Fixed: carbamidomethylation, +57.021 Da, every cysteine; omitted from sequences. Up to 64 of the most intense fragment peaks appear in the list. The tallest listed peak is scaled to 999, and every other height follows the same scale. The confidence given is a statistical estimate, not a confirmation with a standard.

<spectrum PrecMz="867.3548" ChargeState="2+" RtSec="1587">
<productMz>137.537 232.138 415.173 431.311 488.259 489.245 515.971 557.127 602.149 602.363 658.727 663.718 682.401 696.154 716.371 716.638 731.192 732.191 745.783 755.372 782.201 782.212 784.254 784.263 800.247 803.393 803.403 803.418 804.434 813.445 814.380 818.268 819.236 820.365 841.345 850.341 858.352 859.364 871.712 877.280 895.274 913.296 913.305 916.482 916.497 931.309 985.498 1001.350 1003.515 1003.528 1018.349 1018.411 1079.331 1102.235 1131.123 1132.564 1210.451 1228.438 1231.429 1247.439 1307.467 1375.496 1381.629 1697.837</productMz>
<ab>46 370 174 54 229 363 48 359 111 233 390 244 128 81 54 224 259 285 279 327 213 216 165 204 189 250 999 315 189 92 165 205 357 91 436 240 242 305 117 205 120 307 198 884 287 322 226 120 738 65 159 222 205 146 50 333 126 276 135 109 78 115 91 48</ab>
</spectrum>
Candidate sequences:
1. ENDY(+79.97)ESISDLQQGR | 0.99
Modified residues: phosphorylation on Y4; Precursor error: +0.5 ppm; Explained intensity: 37%; Bond coverage: 7 of 13; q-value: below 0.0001; Protein match: Phosphoprotein associated with glycosphingolipid-enriched microdomains 1 (PAG1, Q9NWQ8); Protein's organism: Homo sapiens; Neutral mass: 1732.695 Da; Residues the ladder does not order: E1-Y4, D9-L10, G13-R14
Assigned peaks: y7 803.403, y8 916.482, y9 1003.515, y2 232.138, y10 1132.564, b7 931.309, b7-H2O 913.296, b10-H2O 1228.438, b5 731.192, p-H2O 2+ 858.352, y4 488.259, y9-H2O 985.498, b8 1018.349, b4 602.149, y6 716.371

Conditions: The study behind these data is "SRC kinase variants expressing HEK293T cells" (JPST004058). Origin (species): Homo sapiens. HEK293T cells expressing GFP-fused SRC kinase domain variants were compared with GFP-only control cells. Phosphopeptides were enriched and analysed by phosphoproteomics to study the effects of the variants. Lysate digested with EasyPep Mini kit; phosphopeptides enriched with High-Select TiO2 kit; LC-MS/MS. Recorded for this sample: strain: HEK293T; material: cell lysate; extract: TiO2 phosphopeptide enrichment. Digestion of the proteins employed trypsin.